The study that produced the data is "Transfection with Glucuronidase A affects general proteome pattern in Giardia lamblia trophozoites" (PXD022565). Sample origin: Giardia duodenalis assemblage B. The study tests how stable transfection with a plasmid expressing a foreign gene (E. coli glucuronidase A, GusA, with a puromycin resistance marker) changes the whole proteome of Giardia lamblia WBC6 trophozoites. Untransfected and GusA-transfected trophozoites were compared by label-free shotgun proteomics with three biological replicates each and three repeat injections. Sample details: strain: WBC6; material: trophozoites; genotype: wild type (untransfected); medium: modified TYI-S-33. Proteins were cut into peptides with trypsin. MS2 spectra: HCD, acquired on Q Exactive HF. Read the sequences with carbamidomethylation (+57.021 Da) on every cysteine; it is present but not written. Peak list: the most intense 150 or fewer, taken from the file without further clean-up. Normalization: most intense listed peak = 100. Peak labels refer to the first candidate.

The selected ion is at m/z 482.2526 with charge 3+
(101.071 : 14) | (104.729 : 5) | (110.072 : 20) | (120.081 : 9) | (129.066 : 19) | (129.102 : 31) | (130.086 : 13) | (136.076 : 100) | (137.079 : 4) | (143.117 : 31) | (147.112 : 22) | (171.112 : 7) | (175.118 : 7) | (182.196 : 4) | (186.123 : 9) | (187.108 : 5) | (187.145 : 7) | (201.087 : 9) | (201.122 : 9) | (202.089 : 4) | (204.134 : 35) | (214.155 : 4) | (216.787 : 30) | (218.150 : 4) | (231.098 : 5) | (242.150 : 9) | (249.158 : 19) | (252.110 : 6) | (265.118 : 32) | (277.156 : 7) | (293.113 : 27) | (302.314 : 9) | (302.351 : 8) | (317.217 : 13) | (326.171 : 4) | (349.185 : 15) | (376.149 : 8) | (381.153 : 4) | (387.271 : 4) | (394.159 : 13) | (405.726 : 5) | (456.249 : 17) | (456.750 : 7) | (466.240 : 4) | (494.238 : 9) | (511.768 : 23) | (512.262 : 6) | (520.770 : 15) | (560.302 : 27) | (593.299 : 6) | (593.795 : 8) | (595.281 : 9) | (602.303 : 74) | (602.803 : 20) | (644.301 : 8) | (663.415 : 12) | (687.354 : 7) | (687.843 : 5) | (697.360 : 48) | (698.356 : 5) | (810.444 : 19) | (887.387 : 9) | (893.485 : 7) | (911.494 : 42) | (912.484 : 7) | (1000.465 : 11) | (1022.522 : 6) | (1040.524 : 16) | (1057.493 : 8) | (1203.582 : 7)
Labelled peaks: 147.112 -> y1 +K, 204.134 -> y2 +G, 317.217 -> y3 +L, 560.302 -> y5 +NE, 697.360 -> y6 +H, 349.185 -> y6 2+, 810.444 -> y7 +L, 405.726 -> y7 2+, 911.494 -> y8 +T, 456.249 -> y8 2+, 520.770 -> y9 2+ +E, 602.303 -> y10 2+ +Y, 687.354 -> y12 2+ +GI, 129.066 -> b2 +AG, 242.150 -> b3 +I, 129.102 -> y1-H2O, 130.086 -> y1-NH3, 186.123 -> y2-H2O, 187.108 -> y2-NH3, 893.485 -> y8-H2O, 1022.522 -> y9-H2O, 511.768 -> y9-H2O 2+, 512.262 -> y9-NH3 2+, 593.299 -> y10-H2O 2+, 593.795 -> y10-NH3 2+, 101.071 -> a2, 214.155 -> a3, 143.117 -> GI-CO internal, 171.112 -> GI internal, 231.098 -> ET internal, 249.158 -> IY-CO internal, 252.110 -> HN internal, 265.118 -> YE-CO internal, 277.156 -> IY internal, 293.113 -> YE internal, 376.149 -> YET-H2O internal, 381.153 -> HNE internal, 394.159 -> YET internal, 466.240 -> TLHN internal, 494.238 -> LHNE internal, 110.072 -> immonium H, 136.076 -> immonium Y, 137.079 -> immonium Y iso1, 456.750 -> y8 2+ iso1, 602.803 -> y10 2+ iso1
Putative IDs:
1. AGIYETLHNELGK: likely, 70%
2. AGIYETLHNEIGK: unlikely, 30%
Mass alone cannot separate the I and L versions.
Neutral mass: 1443.736 Da